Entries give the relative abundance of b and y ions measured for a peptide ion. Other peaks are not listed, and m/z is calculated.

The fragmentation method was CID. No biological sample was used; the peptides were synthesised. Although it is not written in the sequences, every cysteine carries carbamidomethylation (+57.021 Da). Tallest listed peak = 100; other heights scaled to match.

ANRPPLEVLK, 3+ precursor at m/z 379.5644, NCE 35
476.303	100 y8++
533.324	34 y9++
488.308	28 y4
244.658	15 y4++
325.193	15 b6++
359.265	12 y3
601.392	12 y5
260.197	8 y2
389.714	7 b7++
398.252	6 y7++
186.087	5 b2
439.241	5 b4
439.248	5 b8++
268.651	5 b5++
342.188	4 b3
349.726	4 y6++
147.113	2 y1
171.598	1 b3++
698.445	1 y6
301.200	1 y5++
649.378	1 b6
220.124	1 b4++
180.136	1 y3++
877.489	1 b8
778.421	1 b7
536.294	1 b5
795.497	1 y7

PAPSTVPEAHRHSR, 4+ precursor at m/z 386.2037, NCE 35
495.255	100 y8++
330.506	41 y8+++
454.230	17 b5
458.573	11 y12+++
553.298	10 b6
446.728	2 y7++
456.565	1 b13+++
169.097	1 b2
363.528	1 y9+++
482.252	1 y13+++
346.689	1 y5++
353.182	1 b4
427.555	1 b12+++
544.789	1 y9++
555.311	1 y4
175.119	1 y1
381.868	1 b11+++
426.222	1 y11+++
595.313	1 y10++
262.151	1 y2
399.210	1 y3
278.159	1 y4++
572.299	1 b11++
298.155	1 y7+++
266.150	1 b3
200.109	1 y3++
231.461	1 y5+++
779.393	1 b8
397.211	1 y10+++
382.207	1 y6++
640.828	1 b12++

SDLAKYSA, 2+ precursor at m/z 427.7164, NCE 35
652.366	100 y6
539.282	90 y5
326.687	41 y6++
203.066	37 b2
468.245	35 y4
316.150	33 b3
387.187	20 b4
383.193	18 b7++
765.378	16 b7
384.200	13 y7++
340.150	11 y3
678.346	7 b6
515.282	6 b5
177.087	4 y2
767.393	3 y7
339.676	3 b6++
258.145	2 b5++
270.145	2 y5++

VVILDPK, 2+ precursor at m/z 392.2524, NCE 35
585.361	100 y5
244.166	48 y2
540.339	42 b5
199.144	36 b2
472.277	11 y4
312.228	8 b3
359.193	3 y3
425.312	2 b4
293.184	2 y5++
684.429	2 y6
147.113	1 y1
637.392	1 b6

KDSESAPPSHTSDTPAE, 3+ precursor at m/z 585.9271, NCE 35
720.815	100 b14++
804.860	78 b16++
316.150	18 y3
769.342	9 b15++
569.754	6 y11++
618.273	6 b6
670.292	2 b13++
713.310	2 y14++
619.257	2 y6
219.098	2 y2
814.340	2 y16++
417.198	1 y4
521.228	1 y10++
1041.448	1 y10
547.236	1 b5
358.167	1 b7++
605.273	1 y12++
518.738	1 b10++
612.778	1 b12++
532.225	1 y5
715.326	1 b7
460.204	1 b4
648.789	1 y13++
944.396	1 y9
309.640	1 b6++
406.693	1 b8++
1138.501	1 y11
429.185	1 y8++
244.129	1 b2
812.378	1 b8
1339.576	1 b13
857.364	1 y8
899.411	1 b9
450.209	1 b9++
274.122	1 b5++
1036.469	1 b10
1296.570	1 y13
331.161	1 b3
1209.538	1 y12
1440.624	1 b14
1137.517	1 b11

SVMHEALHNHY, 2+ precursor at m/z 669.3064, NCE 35
578.769	100 b10++
570.242	77 y4
576.256	61 y9++
510.736	53 y8++
754.363	35 y6
768.371	35 b7
1020.465	34 y8
655.287	34 b6
584.250	33 b5
883.406	32 y7
905.430	28 b8
625.790	25 y10++
433.183	23 y3
1019.473	23 b9
683.326	21 y5
319.140	19 y2
455.207	18 b4
453.219	13 b8++
1151.505	5 y9
510.240	3 b9++
328.147	3 b6++
342.167	2 y5++
442.206	1 y7++
1156.532	1 b10
318.148	1 b3
187.108	1 b2

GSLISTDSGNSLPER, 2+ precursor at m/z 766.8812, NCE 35
401.214	100 y3
1132.548	44 b12
1162.533	42 y11
514.298	18 y4
974.454	16 y9
859.427	15 y8
1075.501	15 y10
601.330	10 y5
1019.464	9 b11
371.229	9 b4
638.312	9 y12++
674.336	9 b7
715.373	5 y6
932.432	5 b10
772.395	4 y7
258.145	4 b3
458.261	4 b5
694.854	3 y13++
559.309	3 b6
1275.618	2 y12
1358.643	2 b14
818.389	1 b9
430.217	1 y8++
304.162	1 y2
581.770	1 y11++
1229.601	1 b13
738.370	1 y14++
538.254	1 y10++
1388.702	1 y13

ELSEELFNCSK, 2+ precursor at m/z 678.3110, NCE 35
655.287	100 y5
508.218	77 y4
768.371	53 y6
897.413	37 y7
1113.488	32 y9
394.175	20 y3
557.248	20 y9++
848.404	15 b7
701.335	13 b6
1026.456	10 y8
588.251	9 b5
459.209	8 b4
243.134	5 b2
962.447	5 b8
1122.477	4 b9
1209.509	4 b10
234.145	3 y2
513.732	3 y8++
328.147	3 y5++
613.790	2 y10++
449.210	1 y7++
330.166	1 b3
384.689	1 y6++

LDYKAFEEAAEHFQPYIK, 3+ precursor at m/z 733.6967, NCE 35
840.389	100 b14++
840.407	100 y14++
804.888	27 y13++
602.311	22 y10++
520.277	21 b4
520.313	21 y4
904.454	19 y15++
795.440	17 y6
466.753	13 y7++
985.986	13 y16++
970.447	12 b16++
1026.989	11 b17++
932.499	11 y7
702.825	8 b12++
591.314	6 b5
648.372	5 y5
776.359	5 b13++
1267.584	5 b11
1043.500	4 y17++
1061.542	4 y8
867.425	4 b7
996.467	4 b8
566.793	3 y9++
1203.616	3 y10
569.774	3 b10++
1132.579	3 y9
392.182	2 b3
534.256	2 b9++
1067.504	2 b9
260.197	2 y2
531.274	2 y8++
1138.542	2 b10
634.296	2 b11++
888.915	2 b15++
498.737	1 b8++
229.118	1 b2
423.260	1 y3
738.382	1 b6
1332.658	1 y11
1679.770	1 b14
1679.806	1 y14
1551.711	1 b13
398.224	1 y6++
434.216	1 b7++
1461.701	1 y12
296.160	1 b5++
212.134	1 y3++
1404.643	1 b12
1608.769	1 y13

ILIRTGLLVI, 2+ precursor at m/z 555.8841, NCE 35
490.337	100 b9++
880.598	25 b8
440.803	13 b8++
979.666	10 b9
767.514	7 b7
884.593	7 y8
231.170	6 y2
227.175	3 b2
496.361	3 b4
771.509	2 y7
344.254	2 y3
615.408	2 y6
654.430	1 b6
499.342	1 y9++
384.261	1 b7++
597.408	1 b5
457.338	1 y4
340.259	1 b3
514.360	1 y5
997.677	1 y9
386.258	1 y7++
327.719	1 b6++

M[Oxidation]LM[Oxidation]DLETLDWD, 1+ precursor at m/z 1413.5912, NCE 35
1280.554	100 b10
979.448	70 b8
1094.474	54 b9
765.316	25 b6
866.363	15 b7
636.273	11 b5
523.189	7 b4
1153.472	6 y9
891.409	3 y7
778.325	2 y6
1006.436	1 y8
408.162	1 b3